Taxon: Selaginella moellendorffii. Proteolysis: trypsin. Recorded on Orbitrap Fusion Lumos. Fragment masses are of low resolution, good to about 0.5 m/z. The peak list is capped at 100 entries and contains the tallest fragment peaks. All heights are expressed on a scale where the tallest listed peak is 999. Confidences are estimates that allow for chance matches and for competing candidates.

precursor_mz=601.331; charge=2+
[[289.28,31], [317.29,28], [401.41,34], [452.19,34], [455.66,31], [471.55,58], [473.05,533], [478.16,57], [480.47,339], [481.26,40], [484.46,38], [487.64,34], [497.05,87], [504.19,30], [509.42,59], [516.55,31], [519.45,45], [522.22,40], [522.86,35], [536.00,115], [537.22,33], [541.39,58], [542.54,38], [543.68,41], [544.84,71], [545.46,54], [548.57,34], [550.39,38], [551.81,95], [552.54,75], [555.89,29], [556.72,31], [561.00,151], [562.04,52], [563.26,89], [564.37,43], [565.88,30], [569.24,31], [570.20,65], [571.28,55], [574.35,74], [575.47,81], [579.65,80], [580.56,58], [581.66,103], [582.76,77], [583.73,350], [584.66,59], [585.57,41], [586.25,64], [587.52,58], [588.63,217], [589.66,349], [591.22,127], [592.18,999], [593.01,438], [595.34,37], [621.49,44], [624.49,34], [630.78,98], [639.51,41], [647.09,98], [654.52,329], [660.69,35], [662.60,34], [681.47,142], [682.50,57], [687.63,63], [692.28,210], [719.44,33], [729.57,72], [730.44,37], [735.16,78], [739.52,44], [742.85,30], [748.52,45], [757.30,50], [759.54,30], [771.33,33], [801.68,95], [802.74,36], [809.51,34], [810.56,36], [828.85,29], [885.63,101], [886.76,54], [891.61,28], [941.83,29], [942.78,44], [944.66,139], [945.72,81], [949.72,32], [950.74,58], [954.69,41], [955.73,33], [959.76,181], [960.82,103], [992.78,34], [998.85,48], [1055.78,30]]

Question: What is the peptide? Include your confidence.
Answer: {"LEGTNVDLGKR": "99%"}

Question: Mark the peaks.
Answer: p-H2O(2+) at 592.18, y9(2+) at 480.47, y5 at 588.63, y9 at 959.76, y10-H2O(2+) at 536.00, y9 M+1 at 960.82, y8-NH3 at 885.63, y7 at 801.68, b7 at 729.57, y6 at 687.63, y8-NH3 M+1 at 886.76, b7 M+1 at 730.44, y7 M+1 at 802.74